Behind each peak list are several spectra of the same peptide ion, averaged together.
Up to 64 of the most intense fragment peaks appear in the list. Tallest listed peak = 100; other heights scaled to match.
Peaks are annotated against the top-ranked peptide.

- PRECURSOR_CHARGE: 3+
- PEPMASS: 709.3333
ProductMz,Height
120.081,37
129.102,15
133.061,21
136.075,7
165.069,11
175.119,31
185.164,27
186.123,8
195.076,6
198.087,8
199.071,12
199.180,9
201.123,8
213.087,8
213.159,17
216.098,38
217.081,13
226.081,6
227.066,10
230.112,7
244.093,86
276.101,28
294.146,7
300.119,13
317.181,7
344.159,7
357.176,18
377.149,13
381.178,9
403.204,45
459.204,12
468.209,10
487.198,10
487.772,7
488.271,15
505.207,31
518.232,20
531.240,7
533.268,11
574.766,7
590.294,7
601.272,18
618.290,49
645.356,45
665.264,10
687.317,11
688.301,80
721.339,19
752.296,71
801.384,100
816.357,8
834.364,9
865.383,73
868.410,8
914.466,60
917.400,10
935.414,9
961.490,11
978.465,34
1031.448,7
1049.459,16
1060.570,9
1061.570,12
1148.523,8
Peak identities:
mz,ion
175.119,y1 +R
403.204,y3 +NN
518.232,y4 +D
665.264,y5 +M(+15.99)
752.296,y6 +S
865.383,y7 +L
978.465,y8 +I
276.101,b2 +M(+15.99)Q
377.149,b3 +T
505.207,b4 +Q
618.290,b5 +I
834.364,b7 +SE
935.414,b8 +T
1049.459,b9 +N
1148.523,b10 +V
601.272,y5-CH4SO
801.384,y7-CH4SO
914.466,y8-CH4SO
487.198,b4-H2O
687.317,b6-H2O
688.301,b6-NH3
816.357,b7-H2O
917.400,b8-H2O
1031.448,b9-H2O
590.294,a5
185.164,VI-CO internal
198.087,TN-H2O internal
199.071,SE-H2O internal
201.123,IS internal
213.159,VI internal
216.098,TN internal
217.081,SE internal
230.112,QT internal
Call: M(+15.99)QTQISETNVILSM(+15.99)DNNR
Chance of being right: 99%
Organism: Homo sapiens
Stretches of unproven order: M1-Q2, S6-E7

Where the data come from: organism=Homo sapiens. These are HCD spectra.